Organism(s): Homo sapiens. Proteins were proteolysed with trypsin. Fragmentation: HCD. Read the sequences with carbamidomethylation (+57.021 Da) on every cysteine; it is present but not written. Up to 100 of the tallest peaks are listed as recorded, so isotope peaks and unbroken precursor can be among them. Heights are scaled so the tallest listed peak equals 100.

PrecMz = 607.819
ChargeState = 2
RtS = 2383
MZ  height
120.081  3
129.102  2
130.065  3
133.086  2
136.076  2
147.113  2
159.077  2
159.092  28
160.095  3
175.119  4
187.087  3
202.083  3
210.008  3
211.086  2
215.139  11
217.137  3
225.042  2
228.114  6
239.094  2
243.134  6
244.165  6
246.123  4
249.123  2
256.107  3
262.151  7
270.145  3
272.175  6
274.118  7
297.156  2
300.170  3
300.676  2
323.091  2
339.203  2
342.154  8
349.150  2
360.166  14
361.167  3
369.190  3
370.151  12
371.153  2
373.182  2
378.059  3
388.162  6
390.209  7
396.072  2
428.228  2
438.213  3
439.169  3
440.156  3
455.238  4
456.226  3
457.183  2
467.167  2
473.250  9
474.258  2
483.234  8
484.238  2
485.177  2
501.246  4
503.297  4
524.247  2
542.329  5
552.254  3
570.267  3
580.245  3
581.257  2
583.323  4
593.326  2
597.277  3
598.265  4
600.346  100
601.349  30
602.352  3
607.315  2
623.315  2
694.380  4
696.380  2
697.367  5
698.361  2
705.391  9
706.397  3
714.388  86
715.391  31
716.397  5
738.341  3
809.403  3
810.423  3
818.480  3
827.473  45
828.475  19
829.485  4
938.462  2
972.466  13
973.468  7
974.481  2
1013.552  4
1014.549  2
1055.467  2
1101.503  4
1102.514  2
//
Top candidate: GGSWLNPIQSR
ID confidence: confident
Competing matches: nothing close
Modifications: none
Calculated mass: 1213.6204 Da
Bonds covered: 8 of 10
Residues whose order the peaks leave open: G1-S3
Matched peaks:
ion	m/z
y1	175.119
y2	262.151
y3	390.209
y4	503.297
y5	600.346
y5^2	300.676
y6	714.388
y7	827.473
y8	1013.552
b3	202.083
b4	388.162
b5	501.246
y3-NH3	373.182
y5-NH3	583.323
y6-H2O	696.380
y6-NH3	697.367
b4-H2O	370.151
b5-H2O	483.234
b6-H2O	597.277
b6-NH3	598.265
a4	360.166
a5	473.250
internal SW-CO	246.123
internal SW-H2O	256.107
internal WL-CO	272.175
internal SW	274.118
internal WL	300.170
internal PIQ	339.203
W immonium	159.092
W immonium+i	160.095
a4+i	361.167
b4-H2O+i	371.153
a5+i	474.258
b5-H2O+i	484.238
y5+i	601.349
y5+2i	602.352
y6+i	715.391
y6+2i	716.397
y7+i	828.475
y7+2i	829.485
y8+i	1014.549